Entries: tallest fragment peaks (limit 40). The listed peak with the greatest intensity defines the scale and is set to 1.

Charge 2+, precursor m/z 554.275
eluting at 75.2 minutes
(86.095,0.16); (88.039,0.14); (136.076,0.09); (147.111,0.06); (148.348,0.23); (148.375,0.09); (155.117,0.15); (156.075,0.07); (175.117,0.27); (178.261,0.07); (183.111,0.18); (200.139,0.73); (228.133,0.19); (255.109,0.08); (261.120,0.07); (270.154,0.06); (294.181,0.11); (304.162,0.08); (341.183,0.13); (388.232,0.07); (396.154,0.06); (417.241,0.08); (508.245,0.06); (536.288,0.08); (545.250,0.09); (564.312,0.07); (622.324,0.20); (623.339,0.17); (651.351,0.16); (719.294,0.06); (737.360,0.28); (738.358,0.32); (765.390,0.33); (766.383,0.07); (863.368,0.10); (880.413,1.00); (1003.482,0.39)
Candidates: {"NLDNSFIER": "high, 99%"}
PTMs: none
Calculated monoisotopic mass: 1106.5356 Da
Explained intensity: 49%
Bond coverage: 7 of 8
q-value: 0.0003
Peak assignments: 175.12 = y1 | 304.16 = y2 | 417.24 = y3 | 564.31 = y4 | 651.35 = y5 | 765.39 = y6 | 880.41 = y7 | 228.13 = b2 | 200.14 = a2 | 86.10 = imm L/I | 88.04 = imm D

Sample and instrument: Sample details: organism: Saccharomyces cerevisiae. enzyme=trypsin. For these spectra the fragmentation method was HCD.